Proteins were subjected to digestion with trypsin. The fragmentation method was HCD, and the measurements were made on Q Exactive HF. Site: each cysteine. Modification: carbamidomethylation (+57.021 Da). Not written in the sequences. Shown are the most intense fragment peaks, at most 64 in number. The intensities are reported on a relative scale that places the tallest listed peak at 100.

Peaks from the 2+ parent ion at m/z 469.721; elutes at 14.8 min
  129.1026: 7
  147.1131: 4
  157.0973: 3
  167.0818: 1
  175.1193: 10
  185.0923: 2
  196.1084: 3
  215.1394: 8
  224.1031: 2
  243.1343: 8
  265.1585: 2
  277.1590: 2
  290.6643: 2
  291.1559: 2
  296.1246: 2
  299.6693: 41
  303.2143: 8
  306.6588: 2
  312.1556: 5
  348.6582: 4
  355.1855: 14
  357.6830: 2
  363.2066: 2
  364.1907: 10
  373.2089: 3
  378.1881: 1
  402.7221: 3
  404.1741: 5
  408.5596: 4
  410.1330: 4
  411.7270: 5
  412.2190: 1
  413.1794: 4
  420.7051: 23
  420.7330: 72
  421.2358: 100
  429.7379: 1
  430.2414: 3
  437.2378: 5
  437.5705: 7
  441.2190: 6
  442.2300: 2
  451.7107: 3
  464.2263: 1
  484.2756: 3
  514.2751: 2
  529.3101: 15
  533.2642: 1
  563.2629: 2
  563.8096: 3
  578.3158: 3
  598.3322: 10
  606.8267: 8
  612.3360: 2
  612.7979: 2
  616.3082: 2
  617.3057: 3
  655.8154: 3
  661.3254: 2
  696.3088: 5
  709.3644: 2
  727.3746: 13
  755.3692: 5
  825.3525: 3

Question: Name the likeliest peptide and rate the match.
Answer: IES[Phospho]PEKR (prob. 0.99)

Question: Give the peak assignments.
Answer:
175.1193 → y1
215.1394 → a2
243.1343 → b2
265.1585 → y4++
299.6693 → y5-H3PO4++
303.2143 → y2
312.1556 → b3-H3PO4
348.6582 → y5++
364.1907 → y6-H3PO4++
404.1741 → y6-H2O++
410.1330 → b3
413.1794 → y6++
420.7330 → parent-H3PO4++
529.3101 → y4
598.3322 → y5-H3PO4
696.3088 → y5
727.3746 → y6-H3PO4
825.3525 → y6

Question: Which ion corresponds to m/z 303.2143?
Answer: That's y2 at m/z 303.2143, in other words the last 2 residues (KR), charge 1+.

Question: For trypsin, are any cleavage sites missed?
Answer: Cleavage did not occur after K6; the total is 1.

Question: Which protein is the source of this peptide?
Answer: SLIT-ROBO Rho GTPase-activating protein 3 (SRGAP3, O43295), residues 906 to 912.

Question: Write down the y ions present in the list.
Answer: y1, y2, y4, y5 and y6.